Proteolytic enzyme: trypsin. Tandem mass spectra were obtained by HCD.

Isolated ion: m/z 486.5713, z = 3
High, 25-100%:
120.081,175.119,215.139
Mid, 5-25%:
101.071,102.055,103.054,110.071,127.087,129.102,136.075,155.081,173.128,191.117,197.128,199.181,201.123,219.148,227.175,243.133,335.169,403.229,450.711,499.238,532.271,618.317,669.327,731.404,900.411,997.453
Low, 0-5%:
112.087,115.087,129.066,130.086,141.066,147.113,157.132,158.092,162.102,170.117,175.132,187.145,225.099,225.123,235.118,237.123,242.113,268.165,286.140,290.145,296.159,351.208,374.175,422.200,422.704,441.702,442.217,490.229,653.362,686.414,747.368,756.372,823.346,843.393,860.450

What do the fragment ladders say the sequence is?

Taking the precursor at m/z 486.5713 with its charge of 3+, we get a neutral mass of 1456.692 Da.

In the y series, reading runs from the C-terminus and begins at water plus a proton (19.018):
y1 175.119: +156.101 = R
y2 290.145: +115.026 = D
y3 403.229: +113.084 = L/I
y4 532.271: +129.042 = E
y5 669.327: +137.056 = H
y7 843.393: +174.066 = maybe S + S
y8 900.411: +57.018 = G
Between the last y ion and the whole peptide (MH+): 557.29 = an unassigned stretch

Partial sequence: [557.29]G[174.066]HELDR. I and L are not distinguished.

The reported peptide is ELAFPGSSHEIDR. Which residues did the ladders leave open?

- ELAFP: calculated 557.285, observed 557.29
- SS: calculated 174.064, observed 174.066
Its calculated mass is 1456.695 Da, and the precursor gives 1456.692.

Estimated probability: 0.99
Labelled peaks:
102.055  a1
110.071  imm(H)
112.087  imm(R-NH3)
120.081  imm(F)
127.087  PG-CO internal
155.081  PG internal
158.092  y1-NH3
175.119  y1
215.139  a2
225.099  SH internal
225.123  b2-H2O
242.113  PGS internal
243.133  b2
290.145  y2
296.159  b3-H2O
335.169  y5²⁺
403.229  y3
422.200  y7²⁺
441.702  y8-H2O²⁺
450.711  y8²⁺
490.229  y9-H2O²⁺
499.238  y9²⁺
532.271  y4
669.327  y5
843.393  y7
900.411  y8